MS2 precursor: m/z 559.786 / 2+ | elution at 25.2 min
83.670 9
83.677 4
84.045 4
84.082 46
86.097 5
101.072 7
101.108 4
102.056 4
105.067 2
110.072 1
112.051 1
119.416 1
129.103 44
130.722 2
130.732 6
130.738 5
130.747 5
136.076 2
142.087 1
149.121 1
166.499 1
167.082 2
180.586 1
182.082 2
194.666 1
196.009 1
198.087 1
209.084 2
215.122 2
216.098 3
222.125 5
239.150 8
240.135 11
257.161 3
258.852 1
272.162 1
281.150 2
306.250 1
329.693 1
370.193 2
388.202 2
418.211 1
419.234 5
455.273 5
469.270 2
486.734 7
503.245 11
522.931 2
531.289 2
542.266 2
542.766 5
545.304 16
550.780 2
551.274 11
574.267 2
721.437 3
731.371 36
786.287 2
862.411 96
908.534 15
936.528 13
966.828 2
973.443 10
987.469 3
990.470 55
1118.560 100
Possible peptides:
* KQMGEQREL - 99%
Molecular formula: C45H79N15O16S
Explained intensity: 71%
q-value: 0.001
Protein: Purine nucleoside phosphorylase (PNP, P00491)
Position in protein: 179-187
Protein's organism: Homo sapiens
Ions assigned:
* 545.304 = y4+
* 731.371 = y6+
* 862.411 = y7+
* 990.470 = y8+
* 257.161 = b2+
* 388.202 = b3+
* 574.267 = b5+
* 987.469 = b8+
* 973.443 = y8-NH3+
* 486.734 = y8-H2O++
* 239.150 = b2-H2O+
* 240.135 = b2-NH3+
* 370.193 = b3-H2O+
* 101.108 = a1+
* 550.780 = prec-H2O++
* 551.274 = prec-NH3++
* 1118.560 = prec+
* 84.045 = imm E-H2O
* 84.082 = imm K-NH3
* 86.097 = imm L/I
* 101.072 = imm Q
* 102.056 = imm E

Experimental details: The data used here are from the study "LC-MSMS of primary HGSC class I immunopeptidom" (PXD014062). The sample was taken from Homo sapiens. Sample details: material: ovarian tumor tissue; clinical group: high-grade serous ovarian carcinoma; extract: MHC class I immunoprecipitated peptides (W6/32). The peptides went into the measurement without being digested by a protease. Recorded on Q Exactive HF.